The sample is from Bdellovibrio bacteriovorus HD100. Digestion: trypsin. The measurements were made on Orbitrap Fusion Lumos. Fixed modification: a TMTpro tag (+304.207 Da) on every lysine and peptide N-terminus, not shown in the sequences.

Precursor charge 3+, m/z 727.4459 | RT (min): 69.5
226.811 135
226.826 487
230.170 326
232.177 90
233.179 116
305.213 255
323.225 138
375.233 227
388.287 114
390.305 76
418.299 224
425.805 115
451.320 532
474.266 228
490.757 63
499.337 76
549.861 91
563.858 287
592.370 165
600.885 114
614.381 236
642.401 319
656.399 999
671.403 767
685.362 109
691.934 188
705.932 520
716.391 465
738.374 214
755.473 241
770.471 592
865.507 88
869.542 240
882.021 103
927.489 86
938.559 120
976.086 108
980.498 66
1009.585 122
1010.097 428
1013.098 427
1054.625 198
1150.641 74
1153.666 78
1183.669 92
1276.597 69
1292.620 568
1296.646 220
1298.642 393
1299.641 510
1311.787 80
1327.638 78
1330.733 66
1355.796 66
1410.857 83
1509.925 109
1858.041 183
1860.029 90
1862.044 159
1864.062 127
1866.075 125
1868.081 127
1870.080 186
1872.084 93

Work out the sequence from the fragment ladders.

The precursor is at m/z 727.4459, its charge is 3+, and its neutral mass is 2179.316 Da.

The y series is read from the C-terminus and starts from water plus a proton (19.018):
y1 451.320: +432.302 = K(+304.21)
y2 614.381: +163.061 = Y
y3 671.403: +57.022 = G
y4 770.471: +99.068 = V
y5 869.542: +99.071 = V
y7 1054.625: +185.083 = perhaps A + N, or G + Q (order unknown)
y8 1183.669: +129.044 = E
y9 1330.733: +147.064 = F
Final y -> MH+: 849.59 = perhaps K(+304.21) + L/I, after taking off the terminal +304.21 (order unknown)

Starting from a proton (1.007), the b series reads from the N-terminus:
b1 418.299: +417.292 = L/I with the terminal +304.21
b 1311.787: +893.488 = an unresolved gap
b 1410.857: +99.070 = V
b 1509.925: +99.068 = V
The whole peptide (MH+ - H2O) lies 652.39 above the last b ion, matching an unresolved gap

Across the two ladders, b 418.299 to the complement of y 1330.733: 432.30 = K(+304.21)

What the steps support is LKFE[185.083 Da]VVGYK; they leave the rest open. Any L could be I.

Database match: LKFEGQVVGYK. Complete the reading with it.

185.083: GQ, 185.080 by calculation
Its calculated mass is 2179.319 Da, and the precursor gives 2179.316.

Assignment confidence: 0.99
Peak labels:
m/z 451.320: y1+
m/z 614.381: y2+
m/z 671.403: y3+
m/z 770.471: y4+
m/z 869.542: y5+
m/z 1054.625: y7+
m/z 1183.669: y8+
m/z 1330.733: y9+
m/z 882.021: y10++
m/z 418.299: b1+
m/z 425.805: b2++
m/z 499.337: b3++
m/z 563.858: b4++
m/z 592.370: b5++
m/z 1311.787: b6+
m/z 656.399: b6++
m/z 1410.857: b7+
m/z 705.932: b7++
m/z 1509.925: b8+
m/z 755.473: b8++
m/z 865.507: b10++
m/z 390.305: a1+
m/z 305.213: cleaved tag